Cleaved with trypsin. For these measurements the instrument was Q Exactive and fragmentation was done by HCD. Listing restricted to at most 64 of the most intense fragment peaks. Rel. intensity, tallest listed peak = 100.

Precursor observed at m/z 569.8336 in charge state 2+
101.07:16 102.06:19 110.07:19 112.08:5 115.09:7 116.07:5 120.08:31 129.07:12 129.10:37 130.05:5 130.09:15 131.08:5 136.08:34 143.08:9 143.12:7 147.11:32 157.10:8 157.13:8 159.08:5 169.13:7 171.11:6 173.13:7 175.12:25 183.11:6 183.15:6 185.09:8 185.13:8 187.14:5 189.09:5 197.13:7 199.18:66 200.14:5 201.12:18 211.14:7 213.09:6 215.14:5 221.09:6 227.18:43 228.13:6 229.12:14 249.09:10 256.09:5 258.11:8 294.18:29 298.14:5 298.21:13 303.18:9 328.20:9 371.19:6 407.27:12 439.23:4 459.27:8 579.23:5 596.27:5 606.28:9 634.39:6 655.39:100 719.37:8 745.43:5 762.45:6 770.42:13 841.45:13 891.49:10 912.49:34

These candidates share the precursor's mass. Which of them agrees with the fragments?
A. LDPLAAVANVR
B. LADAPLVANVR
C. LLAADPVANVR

Answer: C

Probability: 99%
Labelled peaks:
y1 175.12
a2 199.18
b2 227.18
internal-AAD 258.11
b3 298.21
y6^2 328.20
internal-LAAD 371.19
y4 459.27
y6 655.39
y7 770.42
y8 841.45
y9 912.49